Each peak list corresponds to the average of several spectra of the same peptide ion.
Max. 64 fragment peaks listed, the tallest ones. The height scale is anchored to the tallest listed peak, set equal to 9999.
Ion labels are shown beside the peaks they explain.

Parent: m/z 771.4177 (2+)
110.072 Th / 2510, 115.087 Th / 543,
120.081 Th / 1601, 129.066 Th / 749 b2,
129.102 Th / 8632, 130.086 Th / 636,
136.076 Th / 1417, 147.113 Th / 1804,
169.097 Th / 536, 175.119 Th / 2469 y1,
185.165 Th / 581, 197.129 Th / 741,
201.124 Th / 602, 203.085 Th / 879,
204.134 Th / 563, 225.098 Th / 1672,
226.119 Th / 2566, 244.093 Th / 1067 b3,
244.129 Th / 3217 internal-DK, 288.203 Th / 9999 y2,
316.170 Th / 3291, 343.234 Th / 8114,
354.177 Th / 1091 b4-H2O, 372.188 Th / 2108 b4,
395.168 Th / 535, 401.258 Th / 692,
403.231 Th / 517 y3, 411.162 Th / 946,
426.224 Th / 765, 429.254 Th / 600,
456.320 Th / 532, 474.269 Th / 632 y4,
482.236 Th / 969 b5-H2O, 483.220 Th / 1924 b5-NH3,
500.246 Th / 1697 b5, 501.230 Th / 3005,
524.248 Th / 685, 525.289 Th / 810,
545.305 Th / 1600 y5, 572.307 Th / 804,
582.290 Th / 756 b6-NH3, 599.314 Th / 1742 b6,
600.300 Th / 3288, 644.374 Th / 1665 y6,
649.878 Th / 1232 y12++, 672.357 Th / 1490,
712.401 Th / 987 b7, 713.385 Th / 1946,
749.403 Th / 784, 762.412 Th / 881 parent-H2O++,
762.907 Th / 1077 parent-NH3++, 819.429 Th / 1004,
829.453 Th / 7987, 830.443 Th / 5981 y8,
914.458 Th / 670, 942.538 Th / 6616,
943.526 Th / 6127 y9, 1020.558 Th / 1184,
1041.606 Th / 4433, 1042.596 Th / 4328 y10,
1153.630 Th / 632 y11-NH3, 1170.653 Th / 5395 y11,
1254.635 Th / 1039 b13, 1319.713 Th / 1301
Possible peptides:
* GADKQVIGQ[Deamidated]VAADLR [80%]
* GADKQ[Deamidated]VIGQVAADLR [20%]
These differ only in where the modification sits.
Protein's organism: Escherichia coli

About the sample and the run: The sample was obtained from Escherichia coli. The experiment used HCD for fragmentation.